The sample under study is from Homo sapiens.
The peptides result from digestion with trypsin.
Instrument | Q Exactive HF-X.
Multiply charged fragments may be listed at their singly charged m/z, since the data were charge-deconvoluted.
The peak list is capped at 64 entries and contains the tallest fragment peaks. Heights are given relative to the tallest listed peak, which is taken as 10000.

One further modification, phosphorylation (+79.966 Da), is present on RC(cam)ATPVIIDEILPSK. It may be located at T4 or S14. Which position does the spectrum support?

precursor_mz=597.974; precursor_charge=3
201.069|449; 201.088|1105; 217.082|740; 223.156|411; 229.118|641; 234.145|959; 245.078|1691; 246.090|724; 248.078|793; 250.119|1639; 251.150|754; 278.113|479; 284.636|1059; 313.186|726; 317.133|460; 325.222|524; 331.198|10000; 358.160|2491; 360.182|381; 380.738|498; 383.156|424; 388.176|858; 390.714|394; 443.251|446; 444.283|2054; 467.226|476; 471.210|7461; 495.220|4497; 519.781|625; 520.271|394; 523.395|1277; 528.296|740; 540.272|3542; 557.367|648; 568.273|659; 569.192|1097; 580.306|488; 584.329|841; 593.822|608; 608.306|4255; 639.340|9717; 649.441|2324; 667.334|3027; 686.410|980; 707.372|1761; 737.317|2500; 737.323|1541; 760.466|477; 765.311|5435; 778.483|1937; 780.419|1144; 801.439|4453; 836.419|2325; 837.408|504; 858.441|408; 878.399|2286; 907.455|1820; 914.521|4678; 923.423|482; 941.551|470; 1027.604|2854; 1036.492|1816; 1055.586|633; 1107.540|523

T4 is the site: RC(cam)AT(ph)PVIIDEILPSK. When tested against y3 at 331.198, b6 at 765.311 and y8 at 914.521, the placement at T4 holds and the placement at S14 does not.

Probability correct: 0.99
Peak assignments:
331.198  y3
471.210  b4-H3PO4
765.311  b6
914.521  y8
801.439  y7
667.334  b6-H3PO4
1027.604  y9
737.317  a6
358.160  internal IDE
878.399  b7
444.283  y4
245.078  internal DE
780.419  b7-H3PO4
569.192  b4
284.636  b5-H3PO4^2
686.410  y6
234.145  y2
388.176  b3
217.082  internal DE-CO
313.186  y3-H2O
568.273  b5-H3PO4
557.367  y5
229.118  internal ID
383.156  b6^2
390.714  b7-H3PO4^2
360.182  a3